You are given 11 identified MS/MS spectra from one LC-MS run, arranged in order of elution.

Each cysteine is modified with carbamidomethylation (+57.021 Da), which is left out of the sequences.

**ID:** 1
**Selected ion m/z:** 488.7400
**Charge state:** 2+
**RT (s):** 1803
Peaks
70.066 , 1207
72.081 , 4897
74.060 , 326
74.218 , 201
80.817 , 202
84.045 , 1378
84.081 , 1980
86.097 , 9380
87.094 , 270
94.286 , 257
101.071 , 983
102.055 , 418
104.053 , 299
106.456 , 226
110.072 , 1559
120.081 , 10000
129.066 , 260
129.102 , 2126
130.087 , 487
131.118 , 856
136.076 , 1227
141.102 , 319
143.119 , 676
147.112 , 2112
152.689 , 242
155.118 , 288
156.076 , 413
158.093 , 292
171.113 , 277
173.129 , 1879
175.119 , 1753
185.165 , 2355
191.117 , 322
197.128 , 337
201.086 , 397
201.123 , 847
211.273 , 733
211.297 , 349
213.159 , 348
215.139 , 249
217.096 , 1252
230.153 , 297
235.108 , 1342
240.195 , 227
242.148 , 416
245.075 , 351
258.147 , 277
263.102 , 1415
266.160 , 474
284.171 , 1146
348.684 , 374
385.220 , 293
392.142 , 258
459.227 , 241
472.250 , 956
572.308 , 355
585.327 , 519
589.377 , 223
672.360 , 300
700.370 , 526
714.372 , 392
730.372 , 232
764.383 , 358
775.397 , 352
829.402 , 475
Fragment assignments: 74.060: immonium T | 84.045: immonium E-18 | 84.081: immonium K-17 | 86.097: immonium L/I | 102.055: immonium E | 110.072: immonium H | 120.081: immonium F | 129.102: y1-18 | 130.087: y1-17 | 147.112: y1 | 173.129: int LS-28 | 201.123: int LS | 235.108: a2 | 245.075: int DE | 263.102: b2 | 266.160: y2-18 | 284.171: y2 | 348.684: y6-18^2+ | 385.220: y3 | 392.142: b3 | 472.250: y4 | 585.327: y5 | 714.372: y6 | 829.402: y7
Likeliest peptide: FDELSTHK
Match confidence: confident
Formula: C43H65N11O15 | Error: -0.7 ppm | Backbone bonds with an ion: 7 of 7 | Neutral mass: 975.465 Da | Stretches of unproven order: none

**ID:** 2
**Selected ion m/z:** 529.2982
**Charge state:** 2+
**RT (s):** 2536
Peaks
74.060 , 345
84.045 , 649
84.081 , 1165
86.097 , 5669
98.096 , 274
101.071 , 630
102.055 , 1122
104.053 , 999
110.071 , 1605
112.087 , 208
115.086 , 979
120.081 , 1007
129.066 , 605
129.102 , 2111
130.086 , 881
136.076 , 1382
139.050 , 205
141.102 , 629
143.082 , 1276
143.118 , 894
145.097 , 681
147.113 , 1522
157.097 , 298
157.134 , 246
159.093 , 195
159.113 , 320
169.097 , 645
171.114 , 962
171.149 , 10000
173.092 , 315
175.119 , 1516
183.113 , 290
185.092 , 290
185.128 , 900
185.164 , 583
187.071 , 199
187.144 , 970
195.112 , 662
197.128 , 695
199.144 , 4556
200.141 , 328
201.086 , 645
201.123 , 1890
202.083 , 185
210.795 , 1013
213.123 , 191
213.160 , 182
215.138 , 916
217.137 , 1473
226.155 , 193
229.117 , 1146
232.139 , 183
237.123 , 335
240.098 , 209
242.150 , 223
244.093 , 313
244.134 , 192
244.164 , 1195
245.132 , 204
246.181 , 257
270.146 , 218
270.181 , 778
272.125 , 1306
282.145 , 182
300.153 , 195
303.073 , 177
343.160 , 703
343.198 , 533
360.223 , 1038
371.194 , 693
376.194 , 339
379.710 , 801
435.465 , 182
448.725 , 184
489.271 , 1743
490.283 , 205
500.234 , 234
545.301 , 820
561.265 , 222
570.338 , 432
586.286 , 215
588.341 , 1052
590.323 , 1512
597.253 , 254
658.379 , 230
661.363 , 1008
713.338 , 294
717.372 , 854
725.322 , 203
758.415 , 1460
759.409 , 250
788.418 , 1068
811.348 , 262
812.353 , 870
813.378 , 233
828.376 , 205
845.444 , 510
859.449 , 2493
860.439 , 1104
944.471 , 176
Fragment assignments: 84.045: immonium E-18 | 84.081: immonium K-17 | 102.055: immonium E | 129.102: y1-18 | 130.086: y1-17 | 147.113: y1 | 171.149: a2 | 199.144: b2 | 242.150: int VAA | 246.181: y2 | 270.181: b3 | 272.125: int AAE | 282.145: int AEV-18 | 300.153: int AEV | 343.160: int VEN | 343.198: y3-17 | 360.223: y3 | 371.194: int VAAE | 489.271: y4 | 588.341: y5 | 717.372: y6 | 788.418: y7 | 859.449: y8 | 860.439: y8 M+1
Likeliest peptide: VVAAEVENVK
Match confidence: confident
Formula: C46H80N12O16 | Error: +0.3 ppm | Backbone bonds with an ion: 8 of 9 | Neutral mass: 1056.582 Da | Stretches of unproven order: none

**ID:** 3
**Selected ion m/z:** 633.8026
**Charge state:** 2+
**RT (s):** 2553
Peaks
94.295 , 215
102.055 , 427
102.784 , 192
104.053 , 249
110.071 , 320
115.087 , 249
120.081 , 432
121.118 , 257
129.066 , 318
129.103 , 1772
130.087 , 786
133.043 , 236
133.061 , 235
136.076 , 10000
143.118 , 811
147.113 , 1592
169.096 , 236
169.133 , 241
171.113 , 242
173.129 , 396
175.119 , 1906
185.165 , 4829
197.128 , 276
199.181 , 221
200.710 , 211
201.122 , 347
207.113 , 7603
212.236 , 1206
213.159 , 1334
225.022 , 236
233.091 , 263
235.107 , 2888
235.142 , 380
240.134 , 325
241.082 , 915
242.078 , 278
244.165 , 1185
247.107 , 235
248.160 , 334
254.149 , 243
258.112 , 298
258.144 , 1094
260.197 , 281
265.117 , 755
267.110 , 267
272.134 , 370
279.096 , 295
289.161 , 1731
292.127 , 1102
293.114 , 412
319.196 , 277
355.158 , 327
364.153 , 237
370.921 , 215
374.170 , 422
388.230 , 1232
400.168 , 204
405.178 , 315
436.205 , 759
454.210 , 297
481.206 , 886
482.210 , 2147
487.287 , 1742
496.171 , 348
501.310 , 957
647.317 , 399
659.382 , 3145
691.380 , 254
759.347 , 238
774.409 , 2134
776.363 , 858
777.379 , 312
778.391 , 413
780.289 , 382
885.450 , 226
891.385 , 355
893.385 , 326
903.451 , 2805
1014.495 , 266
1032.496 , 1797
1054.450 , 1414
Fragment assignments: 102.055: immonium E | 136.076: immonium Y | 175.119: y1 | 185.165: int LV-28 | 207.113: a2 | 213.159: int LV | 235.107: b2 | 265.117: int YE-28 | 272.134: y2-17 | 289.161: y2 | 293.114: int YE | 364.153: b3 | 388.230: y3 | 501.310: y4 | 659.382: y6 | 774.409: y7 | 885.450: y8-18 | 903.451: y8 | 1032.496: y9
Likeliest peptide: AYEEDGTLVNR
Match confidence: confident
Formula: C53H83N15O21 | Error: +1.5 ppm | Backbone bonds with an ion: 8 of 10 | Neutral mass: 1265.591 Da | Stretches of unproven order: A1-Y2, G6-T7

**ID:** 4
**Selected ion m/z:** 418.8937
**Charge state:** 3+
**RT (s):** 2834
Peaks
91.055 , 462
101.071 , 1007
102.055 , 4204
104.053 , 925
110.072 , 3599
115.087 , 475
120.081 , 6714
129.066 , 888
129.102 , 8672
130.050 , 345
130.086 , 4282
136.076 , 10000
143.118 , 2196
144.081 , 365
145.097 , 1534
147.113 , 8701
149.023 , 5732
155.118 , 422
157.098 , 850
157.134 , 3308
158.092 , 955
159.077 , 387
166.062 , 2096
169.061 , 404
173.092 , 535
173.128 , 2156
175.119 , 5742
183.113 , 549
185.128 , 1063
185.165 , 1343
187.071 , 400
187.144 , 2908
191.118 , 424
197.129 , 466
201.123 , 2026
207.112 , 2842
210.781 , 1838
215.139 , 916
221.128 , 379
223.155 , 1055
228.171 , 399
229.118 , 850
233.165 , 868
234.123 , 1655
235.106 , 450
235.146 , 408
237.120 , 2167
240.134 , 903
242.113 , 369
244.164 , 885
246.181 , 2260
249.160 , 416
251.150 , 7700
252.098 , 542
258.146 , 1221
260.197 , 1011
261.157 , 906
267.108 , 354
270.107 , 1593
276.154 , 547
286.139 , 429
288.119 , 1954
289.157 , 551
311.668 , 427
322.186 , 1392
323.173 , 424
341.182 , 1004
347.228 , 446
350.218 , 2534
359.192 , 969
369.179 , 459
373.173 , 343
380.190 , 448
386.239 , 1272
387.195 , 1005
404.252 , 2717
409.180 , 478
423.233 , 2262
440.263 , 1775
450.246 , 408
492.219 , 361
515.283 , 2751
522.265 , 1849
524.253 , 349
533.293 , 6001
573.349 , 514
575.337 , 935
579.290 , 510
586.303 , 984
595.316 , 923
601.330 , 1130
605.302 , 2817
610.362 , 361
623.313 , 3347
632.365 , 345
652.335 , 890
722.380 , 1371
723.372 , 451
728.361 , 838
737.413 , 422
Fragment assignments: 102.055: immonium E | 110.072: immonium H | 129.102: y1-18 | 130.086: y1-17 | 147.113: y1 | 223.155: a2 | 228.171: y2-18 | 246.181: y2 | 251.150: b2 | 258.146: y5-18^2+ | 270.107: int EGT-18 | 286.139: int VEG | 288.119: int EGT | 347.228: y3 | 350.218: b3 | 373.173: int VGDT | 386.239: y4-18 | 404.252: y4 | 409.180: int HVGD | 515.283: y5-18 | 522.265: b5 | 533.293: y5 | 595.316: a6 | 605.302: b6-18 | 623.313: b6 | 632.365: y6 | 722.380: b7 | 723.372: b7 M+1
Likeliest peptide: IHVGDTVEGTVK
Match confidence: confident
Formula: C54H91N15O19 | Error: -1.8 ppm | Backbone bonds with an ion: 9 of 11 | Neutral mass: 1253.659 Da | Stretches of unproven order: I1-H2, G4-D5

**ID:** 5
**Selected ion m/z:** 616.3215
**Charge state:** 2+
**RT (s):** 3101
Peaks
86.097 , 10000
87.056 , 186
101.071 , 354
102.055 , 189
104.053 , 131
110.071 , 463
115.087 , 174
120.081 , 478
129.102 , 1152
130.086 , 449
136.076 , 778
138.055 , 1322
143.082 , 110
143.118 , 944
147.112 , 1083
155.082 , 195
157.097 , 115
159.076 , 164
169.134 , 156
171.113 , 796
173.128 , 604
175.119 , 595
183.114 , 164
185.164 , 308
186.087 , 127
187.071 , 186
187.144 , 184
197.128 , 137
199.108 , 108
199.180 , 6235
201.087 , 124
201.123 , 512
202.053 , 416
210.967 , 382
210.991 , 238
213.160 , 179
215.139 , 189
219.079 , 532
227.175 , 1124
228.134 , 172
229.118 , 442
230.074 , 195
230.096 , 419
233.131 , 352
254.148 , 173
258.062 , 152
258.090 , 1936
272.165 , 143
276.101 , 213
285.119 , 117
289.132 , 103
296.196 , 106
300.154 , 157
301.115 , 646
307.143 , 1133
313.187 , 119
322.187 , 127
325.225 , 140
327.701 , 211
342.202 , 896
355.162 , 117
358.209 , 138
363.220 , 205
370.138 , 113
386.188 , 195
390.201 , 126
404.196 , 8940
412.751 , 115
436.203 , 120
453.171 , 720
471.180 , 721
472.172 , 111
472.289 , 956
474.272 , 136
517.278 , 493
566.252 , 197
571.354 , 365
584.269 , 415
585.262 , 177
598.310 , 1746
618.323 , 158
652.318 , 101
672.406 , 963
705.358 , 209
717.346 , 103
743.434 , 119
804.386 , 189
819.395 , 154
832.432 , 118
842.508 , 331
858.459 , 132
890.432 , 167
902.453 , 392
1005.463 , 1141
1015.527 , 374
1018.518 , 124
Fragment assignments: 86.097: immonium L/I | 87.056: immonium N | 129.102: y1-18 | 130.086: y1-17 | 147.112: y1 | 159.076: int DA-28 | 186.087: int AN | 187.071: int DA | 187.144: int TI-28 | 197.128: int TI-18 | 199.180: a2 | 201.123: int ID-28 | 215.139: int TI | 227.175: b2 | 229.118: int ID | 230.096: int PC-28 | 258.090: int PC | 289.132: y2-18 | 300.154: int IDA | 301.115: int DAN | 307.143: y2 | 342.202: b3 | 386.188: y3-18 | 404.196: y3 | 517.278: y4 | 618.323: y5 | 705.358: y6 | 819.395: y7 | 890.432: y8 | 1005.463: y9
Likeliest peptide: LIDANSTIPCK
Match confidence: confident
Formula: C52H90N14O18S | Error: +0.5 ppm | Backbone bonds with an ion: 9 of 10 | Neutral mass: 1230.628 Da | Stretches of unproven order: none

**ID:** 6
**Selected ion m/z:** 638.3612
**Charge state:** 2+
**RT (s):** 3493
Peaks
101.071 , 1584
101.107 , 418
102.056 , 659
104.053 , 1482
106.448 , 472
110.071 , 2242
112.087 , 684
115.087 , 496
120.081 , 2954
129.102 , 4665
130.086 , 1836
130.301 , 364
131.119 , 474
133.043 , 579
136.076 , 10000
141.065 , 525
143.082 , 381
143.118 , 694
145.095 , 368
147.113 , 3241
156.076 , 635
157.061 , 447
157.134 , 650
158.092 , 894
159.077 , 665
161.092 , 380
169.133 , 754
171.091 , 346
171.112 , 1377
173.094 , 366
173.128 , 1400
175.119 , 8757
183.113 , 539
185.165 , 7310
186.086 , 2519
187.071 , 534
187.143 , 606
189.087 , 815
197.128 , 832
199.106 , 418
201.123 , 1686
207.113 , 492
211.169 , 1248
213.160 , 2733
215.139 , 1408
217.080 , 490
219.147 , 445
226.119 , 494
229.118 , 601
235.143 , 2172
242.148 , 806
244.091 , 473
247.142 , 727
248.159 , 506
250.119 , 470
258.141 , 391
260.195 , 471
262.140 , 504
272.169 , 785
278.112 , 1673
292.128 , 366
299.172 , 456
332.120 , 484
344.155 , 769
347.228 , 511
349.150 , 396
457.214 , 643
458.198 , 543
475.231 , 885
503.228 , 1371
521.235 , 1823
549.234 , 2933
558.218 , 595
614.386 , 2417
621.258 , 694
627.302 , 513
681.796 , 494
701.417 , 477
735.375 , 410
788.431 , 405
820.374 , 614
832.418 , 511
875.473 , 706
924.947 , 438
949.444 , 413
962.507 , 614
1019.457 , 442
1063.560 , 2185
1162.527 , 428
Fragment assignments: 101.107: immonium K | 129.102: y1-18 | 130.086: y1-17 | 147.113: y1 | 185.165: a2 | 213.160: b2 | 258.141: int GIS | 260.195: y2 | 347.228: y3 | 614.386: y6 | 701.417: y7 | 875.473: y9 | 962.507: y10 | 1063.560: y11
Likeliest peptide: VLTSSSSPGISLK
Match confidence: confident
Formula: C55H98N14O20 | Error: -0.3 ppm | Backbone bonds with an ion: 8 of 12 | Neutral mass: 1274.708 Da | Stretches of unproven order: V1-L2, P8-I10

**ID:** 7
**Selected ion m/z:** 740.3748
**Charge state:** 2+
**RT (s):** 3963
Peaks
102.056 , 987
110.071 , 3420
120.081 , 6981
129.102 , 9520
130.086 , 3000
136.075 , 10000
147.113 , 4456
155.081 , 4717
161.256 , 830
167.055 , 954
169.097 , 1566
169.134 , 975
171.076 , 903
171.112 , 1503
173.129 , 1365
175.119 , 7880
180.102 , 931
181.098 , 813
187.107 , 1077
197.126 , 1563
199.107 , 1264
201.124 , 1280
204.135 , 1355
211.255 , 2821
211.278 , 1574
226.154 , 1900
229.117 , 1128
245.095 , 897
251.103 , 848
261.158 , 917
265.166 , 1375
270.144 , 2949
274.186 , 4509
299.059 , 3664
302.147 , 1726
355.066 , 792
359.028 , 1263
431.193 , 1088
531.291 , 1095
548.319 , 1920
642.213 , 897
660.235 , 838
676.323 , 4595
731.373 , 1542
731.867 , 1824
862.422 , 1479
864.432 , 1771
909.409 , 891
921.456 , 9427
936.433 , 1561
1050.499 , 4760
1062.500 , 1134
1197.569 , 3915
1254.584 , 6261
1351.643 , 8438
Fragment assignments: 102.056: immonium E | 120.081: immonium F | 136.075: immonium Y | 155.081: int PG | 175.119: y1 | 226.154: b2 | 265.166: b3-18 | 302.147: int PGF | 431.193: int PGFE | 531.291: y4-17 | 548.319: y4 | 676.323: y12^2+ | 731.373: precursor-18^2+ | 731.867: precursor-18^2+ M+1 | 864.432: y7 | 921.456: y8 | 1050.499: y9 | 1197.569: y10 | 1254.584: y11 | 1351.643: y12
Likeliest peptide: KPGFEGGQMPLYR
Match confidence: confident
Formula: C67H102N18O18S | Error: +0.7 ppm | Backbone bonds with an ion: 8 of 12 | Neutral mass: 1478.735 Da | Stretches of unproven order: G7-M9, P10-Y12

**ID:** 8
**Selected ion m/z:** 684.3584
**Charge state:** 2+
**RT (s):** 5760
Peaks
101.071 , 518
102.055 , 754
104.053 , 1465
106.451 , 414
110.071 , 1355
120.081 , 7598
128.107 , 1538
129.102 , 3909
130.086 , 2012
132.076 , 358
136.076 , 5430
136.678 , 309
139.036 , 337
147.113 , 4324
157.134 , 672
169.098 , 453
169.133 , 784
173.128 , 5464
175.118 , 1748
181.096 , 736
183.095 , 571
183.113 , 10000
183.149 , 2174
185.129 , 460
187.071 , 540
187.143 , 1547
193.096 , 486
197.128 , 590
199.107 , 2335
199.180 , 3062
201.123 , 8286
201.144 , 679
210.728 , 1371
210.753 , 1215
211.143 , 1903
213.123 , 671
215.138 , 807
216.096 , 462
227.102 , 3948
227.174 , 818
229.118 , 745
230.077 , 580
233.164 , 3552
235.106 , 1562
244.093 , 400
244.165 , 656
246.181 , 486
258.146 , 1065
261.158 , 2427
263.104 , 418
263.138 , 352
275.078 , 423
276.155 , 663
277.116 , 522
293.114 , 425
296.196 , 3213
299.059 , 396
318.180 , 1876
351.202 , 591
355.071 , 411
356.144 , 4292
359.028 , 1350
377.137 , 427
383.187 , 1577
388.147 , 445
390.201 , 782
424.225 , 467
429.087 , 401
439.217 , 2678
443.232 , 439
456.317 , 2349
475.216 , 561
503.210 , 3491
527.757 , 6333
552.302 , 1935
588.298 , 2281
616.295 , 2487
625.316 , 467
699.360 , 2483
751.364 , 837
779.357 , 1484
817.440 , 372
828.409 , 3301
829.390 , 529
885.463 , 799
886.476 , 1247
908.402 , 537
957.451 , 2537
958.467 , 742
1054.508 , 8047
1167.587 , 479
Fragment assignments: 102.055: immonium E | 120.081: immonium F | 129.102: y1-18 | 130.086: y1-17 | 136.076: immonium Y | 147.113: y1 | 173.128: a2 | 183.113: b2-18 | 183.149: int LP-28 | 187.143: int TL-28 | 197.128: int TL-18 | 199.107: int PE-28 | 201.123: b2 | 211.143: int LP | 215.138: int TL | 227.102: int PE | 233.164: int FL-28 | 258.146: y2-18 | 261.158: int FL | 276.155: y2 | 277.116: int EF | 293.114: int YE | 296.196: b3-18 | 356.144: int PEE | 390.201: int EFL | 424.225: int FLY | 439.217: y3 | 503.210: int PEEF | 527.757: y8^2+ | 552.302: y4 | 616.295: int PEEFL | 779.357: int PEEFLY | 828.409: y6 | 957.451: y7 | 958.467: y7 M+1 | 1054.508: y8 | 1167.587: y9
Likeliest peptide: VTLPEEFLYEK
Match confidence: confident
Formula: C65H98N12O20 | Error: +0.2 ppm | Backbone bonds with an ion: 8 of 10 | Neutral mass: 1366.702 Da | Stretches of unproven order: V1-T2, E6-F7

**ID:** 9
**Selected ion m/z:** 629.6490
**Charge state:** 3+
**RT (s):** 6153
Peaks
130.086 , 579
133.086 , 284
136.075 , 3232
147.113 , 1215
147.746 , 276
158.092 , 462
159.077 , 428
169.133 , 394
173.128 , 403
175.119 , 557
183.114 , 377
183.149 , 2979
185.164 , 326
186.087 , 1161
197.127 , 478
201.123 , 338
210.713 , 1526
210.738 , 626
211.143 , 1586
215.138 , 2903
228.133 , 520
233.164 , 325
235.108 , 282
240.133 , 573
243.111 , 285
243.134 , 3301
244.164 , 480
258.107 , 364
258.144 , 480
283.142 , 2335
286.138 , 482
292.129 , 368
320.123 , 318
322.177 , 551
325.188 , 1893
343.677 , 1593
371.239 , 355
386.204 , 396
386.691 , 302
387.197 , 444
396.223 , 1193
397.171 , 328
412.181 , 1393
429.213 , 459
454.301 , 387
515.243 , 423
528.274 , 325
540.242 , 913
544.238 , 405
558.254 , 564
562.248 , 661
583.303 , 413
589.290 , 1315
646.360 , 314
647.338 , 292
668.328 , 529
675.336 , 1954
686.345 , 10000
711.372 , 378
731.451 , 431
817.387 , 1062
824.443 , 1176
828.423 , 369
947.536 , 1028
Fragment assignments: 130.086: y1-17 | 147.113: y1 | 158.092: int NA-28 | 183.149: int PI-28 | 186.087: int NA | 211.143: int PI | 215.138: a2 | 228.133: int IN | 243.134: b2 | 258.107: int QE | 258.144: y2-17 | 283.142: int PGQ | 286.138: int IGD | 320.123: int GDF | 325.188: int PIN | 343.677: y6^2+ | 386.204: y3-18 | 396.223: int PINA | 412.181: int PGQE | 515.243: y4-17 | 540.242: int PGQEQ | 589.290: y5 | 647.338: a6 | 675.336: b6 | 686.345: y6 | 817.387: y7
Likeliest peptide: LEIGDFPINAMPGQEQK
Match confidence: probable
Formula: C83H131N21O27S | Error: +0.4 ppm | Backbone bonds with an ion: 6 of 16 | Neutral mass: 1885.925 Da | Stretches of unproven order: L1-E2, I3-F6, P7-A10, G13-Q16

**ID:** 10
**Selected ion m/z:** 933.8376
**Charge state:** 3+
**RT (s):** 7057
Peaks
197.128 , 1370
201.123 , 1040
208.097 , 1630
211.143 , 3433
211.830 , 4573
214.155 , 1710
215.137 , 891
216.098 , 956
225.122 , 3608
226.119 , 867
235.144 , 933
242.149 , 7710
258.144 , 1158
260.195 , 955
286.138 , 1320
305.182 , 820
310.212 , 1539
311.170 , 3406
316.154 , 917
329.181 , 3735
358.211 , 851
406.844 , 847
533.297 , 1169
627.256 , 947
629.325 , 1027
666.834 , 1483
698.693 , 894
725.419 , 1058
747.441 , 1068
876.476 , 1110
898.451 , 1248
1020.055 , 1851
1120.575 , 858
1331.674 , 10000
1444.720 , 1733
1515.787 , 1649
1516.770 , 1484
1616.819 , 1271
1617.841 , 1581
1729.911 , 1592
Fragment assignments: 197.128: int LT-18 | 201.123: int SL | 211.143: int PI | 214.155: a2 | 215.137: int LT | 216.098: int QS | 225.122: b2-17 | 242.149: b2 | 258.144: y5-18^2+ | 286.138: int LGD | 305.182: y3 | 310.212: int PIV | 311.170: b3-18 | 329.181: b3 | 358.211: int FPI | 533.297: y5 | 747.441: y7 | 876.476: y8 | 1020.055: y19^2+ | 1331.674: y12 | 1444.720: y13 | 1515.787: y14 | 1516.770: y14 M+1 | 1616.819: y15 | 1617.841: y15 M+1 | 1729.911: y16
Likeliest peptide: LQSLGDFPIVLTALPDDKETLVEASK
Match confidence: probable
Formula: C126H207N29O42 | Error: -1.6 ppm | Backbone bonds with an ion: 12 of 25 | Neutral mass: 2798.491 Da | Stretches of unproven order: L1-Q2, L4-F7, P8-V10, P15-K18, T20-L21, V22-E23, A24-K26

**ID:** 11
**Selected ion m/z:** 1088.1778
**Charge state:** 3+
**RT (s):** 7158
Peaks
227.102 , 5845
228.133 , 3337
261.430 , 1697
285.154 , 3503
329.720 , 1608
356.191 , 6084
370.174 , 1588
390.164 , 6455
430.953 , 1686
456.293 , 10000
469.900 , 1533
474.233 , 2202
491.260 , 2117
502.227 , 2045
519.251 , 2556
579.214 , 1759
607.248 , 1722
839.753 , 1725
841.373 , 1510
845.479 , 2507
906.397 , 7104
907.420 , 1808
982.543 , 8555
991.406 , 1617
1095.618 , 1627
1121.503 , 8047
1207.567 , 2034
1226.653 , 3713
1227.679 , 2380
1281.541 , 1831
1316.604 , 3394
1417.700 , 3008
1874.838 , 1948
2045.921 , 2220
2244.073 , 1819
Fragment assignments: 227.102: int PE | 228.133: b2 | 285.154: b3 | 356.191: b4 | 390.164: int PEY | 456.293: y4 | 491.260: a5 | 502.227: b5-17 | 519.251: b5 | 845.479: y7 | 982.543: y8 | 1095.618: y9 | 1121.503: y20^2+ | 1226.653: y10 | 2045.921: y18
Likeliest peptide: NIGAYIPEYPVGDADDCADMIHEFLPIAR
Match confidence: probable
Formula: C145H216N36O46S2 | Error: +0.1 ppm | Backbone bonds with an ion: 11 of 28 | Neutral mass: 3261.512 Da | Stretches of unproven order: N1-I2, I6-Y9, P10-V11, G12-D19, E23-L25, P26-R29

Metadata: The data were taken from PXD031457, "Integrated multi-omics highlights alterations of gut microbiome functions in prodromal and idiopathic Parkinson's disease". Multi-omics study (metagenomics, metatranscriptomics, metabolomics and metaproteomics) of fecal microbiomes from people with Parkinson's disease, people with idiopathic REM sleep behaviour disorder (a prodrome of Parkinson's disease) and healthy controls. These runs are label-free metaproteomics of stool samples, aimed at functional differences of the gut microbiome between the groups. Fecal proteins reduced (DTT), alkylated (iodoacetamide), SP3 bead clean-up, trypsin digestion, two peptide elution fractions; nanoLC on Acclaim PepMap C18 coupled via TriVersa NanoMate to Q Exactive HF, full MS 350-1550 m/z at 120,000 resolution, label-free. The sample: organism: human gut metagenome; material: feces. Enzymatic digestion was performed using trypsin. The measurements were made on Q Exactive HF.